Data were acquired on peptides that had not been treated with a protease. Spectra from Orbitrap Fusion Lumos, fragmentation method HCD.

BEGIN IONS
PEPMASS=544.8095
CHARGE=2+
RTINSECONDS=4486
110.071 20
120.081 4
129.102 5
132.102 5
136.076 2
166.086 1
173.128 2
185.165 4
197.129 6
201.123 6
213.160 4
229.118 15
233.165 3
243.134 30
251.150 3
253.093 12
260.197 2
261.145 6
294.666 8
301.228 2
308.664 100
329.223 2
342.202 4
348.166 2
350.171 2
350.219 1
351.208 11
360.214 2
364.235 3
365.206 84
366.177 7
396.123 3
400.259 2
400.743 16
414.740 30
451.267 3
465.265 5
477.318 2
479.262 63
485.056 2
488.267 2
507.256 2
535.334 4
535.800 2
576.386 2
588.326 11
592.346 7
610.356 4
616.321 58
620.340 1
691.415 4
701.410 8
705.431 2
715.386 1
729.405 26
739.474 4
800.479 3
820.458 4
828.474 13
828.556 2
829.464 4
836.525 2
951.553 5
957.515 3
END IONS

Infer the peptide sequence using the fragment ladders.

The precursor ion (m/z 544.8095, charge 2+) has a neutral mass of 1087.604 Da.

The y ions, taken from the C-terminus, build up from water plus a proton (19.018):
y1 132.102: +113.084 = L/I
y2 261.145: +129.043 = E
y3 360.214: +99.069 = V
y5 610.356: +250.142 = a mass that would fit H + L/I
y7 836.525: +226.169 = a gap consistent with L/I + L/I
y8 951.553: +115.028 = D
Beyond the last y ion, up to the whole peptide (MH+): 137.06 = H

b series | from N-terminus | start H+ (1.007):
b2 253.093: +252.086 = a mass that would fit D + H
b3 366.177: +113.084 = L/I
b4 479.262: +113.085 = L/I
b5 616.321: +137.059 = H
b6 729.405: +113.084 = L/I
b7 828.474: +99.069 = V
b8 957.515: +129.041 = E
Remainder from the last b ion to MH+ minus water: 113.09 = L/I

The peptide matched here is HDILHLVEL; its mass is calculated as 1087.603 Da. The mass differences alone cannot distinguish L from I.

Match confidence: near certain, 99%
What each peak is: 308.664 b5++, 365.206 b6++, 479.262 b4, 616.321 b5, 414.740 b7++, 243.134 y2-H2O, 729.405 b6, 110.071 immonium H, 229.118 internal-DI, 828.474 b7, 253.093 b2, 588.326 a5, 701.410 a6, 366.177 b3, 592.346 y5-H2O, 261.145 y2, 201.123 internal-DI-CO, 951.553 y8, 132.102 y1, 213.160 internal-LV, 185.165 internal-LV-CO, 610.356 y5, 342.202 y3-H2O, 957.515 b8, 364.235 internal-ILH, 451.267 a4, 251.150 internal-LH, 800.479 a7, 360.214 y3, 348.166 b3-H2O, 535.800 prec-H2O++, 477.318 internal-ILHL, 836.525 y7, 705.431 y6-H2O, 350.219 internal-HLV